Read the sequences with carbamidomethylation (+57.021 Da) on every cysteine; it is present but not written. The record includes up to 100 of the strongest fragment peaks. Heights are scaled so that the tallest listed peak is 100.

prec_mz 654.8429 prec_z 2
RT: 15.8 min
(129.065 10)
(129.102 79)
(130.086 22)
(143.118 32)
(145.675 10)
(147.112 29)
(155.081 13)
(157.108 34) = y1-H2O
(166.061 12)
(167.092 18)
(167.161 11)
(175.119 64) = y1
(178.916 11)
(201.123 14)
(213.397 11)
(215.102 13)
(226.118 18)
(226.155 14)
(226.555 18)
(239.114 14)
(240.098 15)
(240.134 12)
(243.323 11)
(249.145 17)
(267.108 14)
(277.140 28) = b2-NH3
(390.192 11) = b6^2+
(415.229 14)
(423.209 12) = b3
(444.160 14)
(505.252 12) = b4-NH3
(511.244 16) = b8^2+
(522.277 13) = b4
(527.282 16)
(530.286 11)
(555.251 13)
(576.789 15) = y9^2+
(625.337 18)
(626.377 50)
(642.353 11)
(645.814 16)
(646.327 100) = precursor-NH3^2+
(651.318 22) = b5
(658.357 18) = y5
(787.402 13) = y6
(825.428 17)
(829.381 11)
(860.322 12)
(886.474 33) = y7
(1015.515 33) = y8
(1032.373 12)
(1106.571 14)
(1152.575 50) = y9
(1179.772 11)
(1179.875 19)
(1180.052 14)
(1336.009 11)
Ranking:
1. RHEVEQQNIR (near certain)
PTMs: none | Molecular formula: C53H89N21O18 | Mass error: +1.4 ppm | Explained intensity: 40% | Bond coverage: 8 of 9 | From protein: Serine/threonine-protein kinase TAO3 (TAOK3, Q9H2K8) | Taxon: Homo sapiens

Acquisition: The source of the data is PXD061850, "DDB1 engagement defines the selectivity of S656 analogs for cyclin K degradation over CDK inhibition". Derived from Homo sapiens. Conditions of this sample: strain: OCI-AML5; material: cells. Proteins were digested with trypsin. Fragmentation was carried out by HCD, with Q Exactive HF as the instrument.